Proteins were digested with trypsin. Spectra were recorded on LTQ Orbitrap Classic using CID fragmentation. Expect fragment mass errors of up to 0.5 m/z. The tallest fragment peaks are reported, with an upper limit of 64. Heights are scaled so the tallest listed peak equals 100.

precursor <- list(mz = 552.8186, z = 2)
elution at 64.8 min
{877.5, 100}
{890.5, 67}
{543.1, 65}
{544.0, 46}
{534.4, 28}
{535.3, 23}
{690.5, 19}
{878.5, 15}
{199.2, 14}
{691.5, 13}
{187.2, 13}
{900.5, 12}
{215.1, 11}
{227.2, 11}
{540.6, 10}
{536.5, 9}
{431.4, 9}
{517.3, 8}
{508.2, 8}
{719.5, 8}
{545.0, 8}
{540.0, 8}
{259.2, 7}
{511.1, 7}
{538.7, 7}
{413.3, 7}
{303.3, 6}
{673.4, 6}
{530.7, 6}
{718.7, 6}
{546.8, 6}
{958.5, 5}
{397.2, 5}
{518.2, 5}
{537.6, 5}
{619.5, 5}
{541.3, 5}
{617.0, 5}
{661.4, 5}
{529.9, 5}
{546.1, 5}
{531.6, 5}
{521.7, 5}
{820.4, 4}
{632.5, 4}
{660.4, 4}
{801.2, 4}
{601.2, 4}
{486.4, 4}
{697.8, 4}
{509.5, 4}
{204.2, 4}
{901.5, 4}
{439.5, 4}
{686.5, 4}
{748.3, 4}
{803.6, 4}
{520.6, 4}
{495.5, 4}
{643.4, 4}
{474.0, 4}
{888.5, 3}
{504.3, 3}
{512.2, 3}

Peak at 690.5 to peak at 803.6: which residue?
Gap: 113.1 | Match: leucine or isoleucine (L/I) | Residue mass: 113.1

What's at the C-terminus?
Lysine (K)

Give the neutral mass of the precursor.
Using (m/z − 1.00728) × 2, the mass is 1103.623 Da.

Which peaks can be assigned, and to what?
{"504.3": "y4", "619.5": "y5 +D", "690.5": "y6 +A", "803.6": "y7 +I", "890.5": "y8 +S", "215.1": "b2 +TI", "748.3": "b7", "958.5": "b9 +PI", "673.4": "y6-17", "397.2": "b4-18", "187.2": "a2"}

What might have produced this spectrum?
- TISIADFPIK (high, 99%)